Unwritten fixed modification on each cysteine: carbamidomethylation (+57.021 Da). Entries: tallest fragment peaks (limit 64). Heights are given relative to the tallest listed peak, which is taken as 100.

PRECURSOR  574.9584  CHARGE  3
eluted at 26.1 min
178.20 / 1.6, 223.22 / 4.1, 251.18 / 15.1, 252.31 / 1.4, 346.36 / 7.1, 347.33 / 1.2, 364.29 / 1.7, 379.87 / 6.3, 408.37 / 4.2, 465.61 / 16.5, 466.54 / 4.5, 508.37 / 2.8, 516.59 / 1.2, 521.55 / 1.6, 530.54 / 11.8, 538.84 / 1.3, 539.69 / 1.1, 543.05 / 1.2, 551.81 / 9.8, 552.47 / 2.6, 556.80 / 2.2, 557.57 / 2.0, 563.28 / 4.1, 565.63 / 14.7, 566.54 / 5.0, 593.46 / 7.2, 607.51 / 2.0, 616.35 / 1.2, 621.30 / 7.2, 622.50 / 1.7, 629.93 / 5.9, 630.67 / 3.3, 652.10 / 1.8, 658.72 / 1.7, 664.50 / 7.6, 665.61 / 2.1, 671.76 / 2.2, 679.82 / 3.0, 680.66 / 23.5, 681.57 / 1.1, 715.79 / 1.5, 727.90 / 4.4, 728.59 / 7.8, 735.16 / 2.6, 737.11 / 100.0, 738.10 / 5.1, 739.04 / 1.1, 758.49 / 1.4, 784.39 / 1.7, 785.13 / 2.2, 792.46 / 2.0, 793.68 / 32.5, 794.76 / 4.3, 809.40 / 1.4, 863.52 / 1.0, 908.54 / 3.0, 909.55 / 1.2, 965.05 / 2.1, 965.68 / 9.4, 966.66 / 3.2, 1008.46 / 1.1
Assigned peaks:
223.22  a2
251.18  b2
346.36  b3-H2O
379.87  b7++
465.61  y5 or b9++
530.54  b10++
551.81  y11++
565.63  b11++
593.46  y6
629.93  b12++
664.50  y7
665.61  y7 iso1
680.66  y14++
737.11  y15++
793.68  y16++ or y8
908.54  y9
909.55  y9 iso1
965.68  y10
966.66  y10 iso1
Best candidate: HLLGAEHGDEAQGGGLR(+6.02)
Assignment confidence: 99%
Molecular formula: C65[13C]6H113N25O25 | Calculated monoisotopic mass: 1721.8541 Da | Precursor mass error: -0.4 ppm | Explained intensity: 73% | Backbone bonds with an ion: 8 of 16 | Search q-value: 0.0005 | Protein match: WD repeat-containing protein 18 (Wdr18, Q4VBE8) | Observed mass: 1721.853 Da

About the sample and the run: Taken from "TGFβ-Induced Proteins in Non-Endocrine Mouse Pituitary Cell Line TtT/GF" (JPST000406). The sample is from Mus musculus. Conditions of this sample: strain: TtT/GF; material: cultured cells; silac mix: vehicle (light) and SB431542 TGFβ receptor I inhibitor (heavy); fraction: fraction 7. Digestion: trypsin. Instrument | LTQ Orbitrap. Fragment tolerance: 0.5 m/z.